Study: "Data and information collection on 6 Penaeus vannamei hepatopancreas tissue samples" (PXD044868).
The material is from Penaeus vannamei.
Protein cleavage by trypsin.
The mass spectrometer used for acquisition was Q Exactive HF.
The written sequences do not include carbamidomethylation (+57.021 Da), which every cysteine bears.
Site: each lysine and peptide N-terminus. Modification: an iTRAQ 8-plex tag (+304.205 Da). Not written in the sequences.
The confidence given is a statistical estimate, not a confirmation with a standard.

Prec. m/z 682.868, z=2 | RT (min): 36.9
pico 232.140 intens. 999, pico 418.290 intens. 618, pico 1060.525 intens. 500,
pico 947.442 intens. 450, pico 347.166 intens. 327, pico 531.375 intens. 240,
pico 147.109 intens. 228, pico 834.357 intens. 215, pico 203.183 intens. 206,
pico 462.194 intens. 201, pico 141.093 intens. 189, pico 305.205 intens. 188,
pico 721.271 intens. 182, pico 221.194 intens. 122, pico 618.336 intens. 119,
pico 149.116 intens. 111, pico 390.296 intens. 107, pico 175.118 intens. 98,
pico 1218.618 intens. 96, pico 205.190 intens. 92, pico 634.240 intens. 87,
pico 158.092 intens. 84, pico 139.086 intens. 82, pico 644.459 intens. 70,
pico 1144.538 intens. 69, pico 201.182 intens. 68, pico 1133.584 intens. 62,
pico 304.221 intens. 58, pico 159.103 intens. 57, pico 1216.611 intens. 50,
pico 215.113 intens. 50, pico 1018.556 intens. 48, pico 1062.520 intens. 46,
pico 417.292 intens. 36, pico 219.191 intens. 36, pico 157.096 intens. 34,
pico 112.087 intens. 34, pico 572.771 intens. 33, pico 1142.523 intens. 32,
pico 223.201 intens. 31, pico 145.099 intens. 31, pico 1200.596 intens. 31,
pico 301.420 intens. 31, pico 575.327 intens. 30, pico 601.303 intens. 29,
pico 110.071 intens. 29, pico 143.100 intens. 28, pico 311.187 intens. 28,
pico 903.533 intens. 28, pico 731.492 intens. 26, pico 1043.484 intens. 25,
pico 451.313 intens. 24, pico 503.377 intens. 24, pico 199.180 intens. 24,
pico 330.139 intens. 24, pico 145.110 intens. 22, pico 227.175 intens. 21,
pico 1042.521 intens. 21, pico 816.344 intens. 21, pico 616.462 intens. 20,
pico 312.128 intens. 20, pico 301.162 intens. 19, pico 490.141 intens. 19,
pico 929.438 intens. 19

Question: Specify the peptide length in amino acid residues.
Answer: Its length is 10 residues.

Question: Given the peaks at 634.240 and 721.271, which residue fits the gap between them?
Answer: A gap of 87.031 fits serine (S), residue mass 87.032.

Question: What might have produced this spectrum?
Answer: ILLSGDDDGR
Estimated confidence: 99%

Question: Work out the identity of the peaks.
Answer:
232.140: y2
418.290: b1
947.442: y9
347.166: y3
531.375: b2
834.357: y8
462.194: y4
721.271: y7
390.296: a1
175.118: y1
634.240: y6
158.092: y1-NH3
644.459: b3
1133.584: b8
215.113: y2-NH3
1018.556: b7
112.087: R-NH3 immonium
903.533: b6
731.492: b4
503.377: a2
199.180: int(LL-CO)
330.139: y3-NH3
227.175: int(LL)
816.344: y8-H2O
616.462: a3
929.438: y9-H2O

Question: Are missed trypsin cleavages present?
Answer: None.

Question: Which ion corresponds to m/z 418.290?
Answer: Ion b1 is the peak at m/z 418.290: the first residue (I), charge 1+.

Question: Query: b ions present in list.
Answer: b1, b2, b3, b4, b6, b7 and b8.

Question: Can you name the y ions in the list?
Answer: y1, y2, y3, y4, y6, y7, y8 and y9.